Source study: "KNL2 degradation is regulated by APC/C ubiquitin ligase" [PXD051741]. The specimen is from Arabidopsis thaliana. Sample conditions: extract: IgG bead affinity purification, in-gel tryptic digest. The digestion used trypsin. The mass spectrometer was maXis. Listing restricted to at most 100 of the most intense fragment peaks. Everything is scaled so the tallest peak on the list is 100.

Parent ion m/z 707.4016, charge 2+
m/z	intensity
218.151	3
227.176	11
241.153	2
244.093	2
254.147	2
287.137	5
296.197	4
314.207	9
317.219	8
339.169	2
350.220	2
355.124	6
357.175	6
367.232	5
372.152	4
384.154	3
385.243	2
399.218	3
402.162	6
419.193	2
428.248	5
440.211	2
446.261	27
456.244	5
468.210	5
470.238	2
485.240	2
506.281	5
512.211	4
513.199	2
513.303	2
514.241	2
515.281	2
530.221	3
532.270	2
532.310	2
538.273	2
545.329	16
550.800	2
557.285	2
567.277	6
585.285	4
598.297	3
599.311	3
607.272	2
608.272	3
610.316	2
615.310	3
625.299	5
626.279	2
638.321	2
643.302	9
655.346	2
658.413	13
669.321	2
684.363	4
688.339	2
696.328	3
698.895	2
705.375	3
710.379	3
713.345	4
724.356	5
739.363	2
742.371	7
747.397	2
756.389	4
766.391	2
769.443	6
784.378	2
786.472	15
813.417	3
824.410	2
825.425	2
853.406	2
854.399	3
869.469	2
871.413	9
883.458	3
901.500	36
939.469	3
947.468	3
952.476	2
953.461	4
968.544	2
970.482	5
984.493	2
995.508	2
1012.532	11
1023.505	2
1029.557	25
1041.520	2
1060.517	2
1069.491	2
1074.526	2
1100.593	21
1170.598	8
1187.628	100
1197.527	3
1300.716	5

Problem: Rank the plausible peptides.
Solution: {"IISAQDQLVEVAK": "secure"}

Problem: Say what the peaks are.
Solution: 218.151: y2, 317.219: y3, 446.261: y4, 545.329: y5, 658.413: y6, 786.472: y7, 901.500: y8, 1029.557: y9, 515.281: y9++, 1100.593: y10, 550.800: y10++, 1187.628: y11, 1300.716: y12, 227.176: b2, 314.207: b3, 385.243: b4, 513.303: b5, 756.389: b7, 869.469: b8, 968.544: b9, 428.248: y4-H2O, 769.443: y7-NH3, 1012.532: y9-NH3, 506.281: y9-H2O++, 1170.598: y11-NH3, 296.197: b3-H2O, 367.232: b4-H2O, 610.316: b6-H2O, 739.363: b7-NH3, 698.895: precursor-NH3++, 244.093: internal-QD, 287.137: internal-SAQ, 357.175: internal-DQL, 372.152: internal-QDQ, 402.162: internal-SAQD, 456.244: internal-DQLV